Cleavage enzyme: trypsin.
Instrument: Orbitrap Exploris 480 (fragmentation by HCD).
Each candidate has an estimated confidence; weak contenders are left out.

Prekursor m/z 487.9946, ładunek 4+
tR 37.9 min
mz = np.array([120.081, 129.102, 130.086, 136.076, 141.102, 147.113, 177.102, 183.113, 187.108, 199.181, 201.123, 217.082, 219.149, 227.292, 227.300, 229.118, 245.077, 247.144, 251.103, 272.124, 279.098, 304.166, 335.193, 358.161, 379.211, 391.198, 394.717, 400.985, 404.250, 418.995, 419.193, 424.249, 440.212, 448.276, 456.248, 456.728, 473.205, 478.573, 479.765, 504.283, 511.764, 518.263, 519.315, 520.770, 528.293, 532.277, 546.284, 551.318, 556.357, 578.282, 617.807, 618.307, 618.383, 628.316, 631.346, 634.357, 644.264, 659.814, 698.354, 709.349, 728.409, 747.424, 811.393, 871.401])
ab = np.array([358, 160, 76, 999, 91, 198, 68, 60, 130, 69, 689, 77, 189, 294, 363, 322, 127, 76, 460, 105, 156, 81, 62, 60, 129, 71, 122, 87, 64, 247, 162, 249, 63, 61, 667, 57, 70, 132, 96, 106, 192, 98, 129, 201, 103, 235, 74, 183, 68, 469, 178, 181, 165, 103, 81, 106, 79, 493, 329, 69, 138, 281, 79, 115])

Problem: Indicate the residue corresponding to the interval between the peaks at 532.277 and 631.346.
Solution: A gap of 99.069 fits valine (V), residue mass 99.068.

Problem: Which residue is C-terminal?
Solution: The residue is lysine (K).

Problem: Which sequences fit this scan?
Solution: IDVGFVYDEPGHAVM[Oxidation]RK
Certainty: 0.99

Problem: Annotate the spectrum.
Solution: 147.113 -> y1, 379.211 -> y6 2+, 456.248 -> y8 2+, 520.770 -> y9 2+, 578.282 -> y10 2+, 659.814 -> y11 2+, 440.212 -> y11 3+, 709.349 -> y12 2+, 811.393 -> y14 2+, 229.118 -> b2, 532.277 -> b5, 631.346 -> b6, 129.102 -> y1-H2O, 130.086 -> y1-NH3, 556.357 -> y5-CH4SO, 424.249 -> y8-CH4SO 2+, 511.764 -> y9-H2O 2+, 546.284 -> y10-CH4SO 2+, 201.123 -> a2, 504.283 -> a5, 217.082 -> DE-CO internal, 219.149 -> FV-CO internal, 245.077 -> DE internal, 247.144 -> FV internal, 251.103 -> YD-CO internal, 272.124 -> DVG internal, 279.098 -> YD internal, 304.166 -> VGF internal, 419.193 -> DVGF internal, 120.081 -> imm. F, 136.076 -> imm. Y

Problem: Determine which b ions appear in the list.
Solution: b2, b5 and b6.

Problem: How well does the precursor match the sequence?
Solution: The error is -1.0 ppm relative to the theoretical m/z of 487.9951.

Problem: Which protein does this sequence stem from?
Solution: Myoferlin (MYOF, Q9NZM1), residues 282 to 298.

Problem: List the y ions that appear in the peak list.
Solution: y1, y6, y8, y9, y10, y11, y12 and y14.